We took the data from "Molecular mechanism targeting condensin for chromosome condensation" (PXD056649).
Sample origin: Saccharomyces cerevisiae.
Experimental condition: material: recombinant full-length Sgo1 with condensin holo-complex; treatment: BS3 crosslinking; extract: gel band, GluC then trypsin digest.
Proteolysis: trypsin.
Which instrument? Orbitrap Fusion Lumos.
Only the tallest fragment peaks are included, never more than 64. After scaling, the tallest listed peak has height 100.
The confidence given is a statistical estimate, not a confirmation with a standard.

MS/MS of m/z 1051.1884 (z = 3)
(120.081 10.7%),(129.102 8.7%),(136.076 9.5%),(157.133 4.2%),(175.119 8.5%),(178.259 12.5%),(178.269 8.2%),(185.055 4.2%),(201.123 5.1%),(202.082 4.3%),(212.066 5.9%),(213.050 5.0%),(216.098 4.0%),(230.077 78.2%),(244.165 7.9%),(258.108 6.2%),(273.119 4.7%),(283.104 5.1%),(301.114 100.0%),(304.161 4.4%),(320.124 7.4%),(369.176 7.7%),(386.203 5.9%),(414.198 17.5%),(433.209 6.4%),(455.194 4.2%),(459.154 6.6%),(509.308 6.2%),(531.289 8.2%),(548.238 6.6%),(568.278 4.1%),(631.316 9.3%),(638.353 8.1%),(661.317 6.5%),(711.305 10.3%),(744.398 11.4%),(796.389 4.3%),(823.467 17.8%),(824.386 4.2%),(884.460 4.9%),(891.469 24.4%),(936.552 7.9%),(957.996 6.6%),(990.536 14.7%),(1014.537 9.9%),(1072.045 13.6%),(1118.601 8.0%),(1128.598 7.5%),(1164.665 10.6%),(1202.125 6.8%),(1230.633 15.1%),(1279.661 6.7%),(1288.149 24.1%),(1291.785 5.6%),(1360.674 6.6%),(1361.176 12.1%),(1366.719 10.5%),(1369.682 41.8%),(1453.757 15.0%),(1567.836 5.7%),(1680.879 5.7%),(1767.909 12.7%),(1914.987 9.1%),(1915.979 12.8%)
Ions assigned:
  120.081 F immonium
  129.102 y1-H2O
  136.076 Y immonium
  201.123 internal LS
  202.082 a2
  212.066 b2-H2O
  213.050 b2-NH3
  230.077 b2
  273.119 a3
  283.104 b3-H2O
  301.114 b3
  320.124 internal N[Deamidated]GF
  386.203 a4
  414.198 b4
  433.209 internal N[Deamidated]GFI
  509.308 y4
  638.353 y5
  823.467 y7
  884.460 y16++
  936.552 y8
  957.996 y17++
  1014.537 y18++
  1072.045 y19++
  1128.598 y20++
  1164.665 y10
  1202.125 y21++
  1230.633 y22++
  1288.149 y23++
  1360.674 y24-H2O++
  1361.176 y24-NH3++
  1366.719 y12
  1369.682 y24++
  1453.757 y13
  1680.879 y15
  1767.909 y16
  1914.987 y17
  1915.979 y17 isotope
ID: DNAIYN[Deamidated]GFIDIFSNLSSDDLLGKESFKK
Reliability: very high, 99%
Mods: deamidation on N6 | Molecular formula: C142H215N33O48 | Monoisotopic mass: 3150.5397 Da | Mass error: +1.2 ppm | Share of listed intensity explained: 72% | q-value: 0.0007 | Source protein: Condensin complex subunit 1 (YCS4, Q06156) | Protein positions: 1082-1109 | Measured neutral mass: 3150.543 Da | Residues whose order the peaks leave open: D1-N2, N14-L15, S17-D18, D19-L20, G22-K23, S25-K28